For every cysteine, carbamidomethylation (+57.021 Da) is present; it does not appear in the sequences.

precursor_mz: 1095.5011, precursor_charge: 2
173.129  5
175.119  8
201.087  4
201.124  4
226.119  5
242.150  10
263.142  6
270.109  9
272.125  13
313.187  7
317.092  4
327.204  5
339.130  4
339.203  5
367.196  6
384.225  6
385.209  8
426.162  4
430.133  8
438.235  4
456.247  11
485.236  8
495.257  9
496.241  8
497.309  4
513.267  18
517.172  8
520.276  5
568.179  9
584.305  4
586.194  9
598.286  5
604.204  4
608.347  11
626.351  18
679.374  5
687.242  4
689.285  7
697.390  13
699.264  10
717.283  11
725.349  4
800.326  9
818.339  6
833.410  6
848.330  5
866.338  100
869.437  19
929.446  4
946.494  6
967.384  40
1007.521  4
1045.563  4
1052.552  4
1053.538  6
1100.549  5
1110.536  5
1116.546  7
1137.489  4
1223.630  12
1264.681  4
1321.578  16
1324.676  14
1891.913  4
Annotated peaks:
263.142 → y2
866.338 → y8
967.384 → y9
1137.489 → y11
1321.578 → y13
201.087 → b2
272.125 → b3
385.209 → b4
513.267 → b5
626.351 → b6
697.390 → b7
869.437 → b9
1110.536 → b12
1223.630 → b13
1324.676 → b14
848.330 → y8-18
367.196 → b4-18
495.257 → b5-18
496.241 → b5-17
608.347 → b6-18
679.374 → b7-18
173.129 → SL-28 internal
201.124 → SL internal
242.150 → LQ internal
270.109 → GDP internal
313.187 → ALQ internal
384.225 → AALQ internal
456.247 → PSGIT internal
517.172 → PGDCS internal
604.204 → PGDCSS internal
Top candidate: EAALQIAGDPSGITPGDCSSLM (0.99)
PTMs: only the fixed ones | Elemental formula: C90H148N24O35S2 | Calculated monoisotopic mass: 2188.9980 Da | Error: -4.7 ppm | Intensity explained: 67% | Cleavages seen: 12 of 21 | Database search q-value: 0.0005 | Observed mass: 2188.988 Da | Termini: one end was not made by the enzyme | Residues whose order the peaks leave open: E1-A2, G8-D9, P10-S11, P15-S20, L21-M22

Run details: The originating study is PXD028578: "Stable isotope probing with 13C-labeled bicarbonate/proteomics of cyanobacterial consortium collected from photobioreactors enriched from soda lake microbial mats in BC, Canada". The sample originates from Phormidium sp. OSCR. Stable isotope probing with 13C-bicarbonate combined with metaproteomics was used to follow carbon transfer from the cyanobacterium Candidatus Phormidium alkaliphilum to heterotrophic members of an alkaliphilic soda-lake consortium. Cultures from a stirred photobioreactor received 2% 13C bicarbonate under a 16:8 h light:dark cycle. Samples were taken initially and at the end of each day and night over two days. Sample details: material: cell pellet; treatment: 13C-bicarbonate (2% 13C); setting: stirred photobioreactor, 16:8 h light:dark. Digestion protease: trypsin. Acquired on Q Exactive with HCD.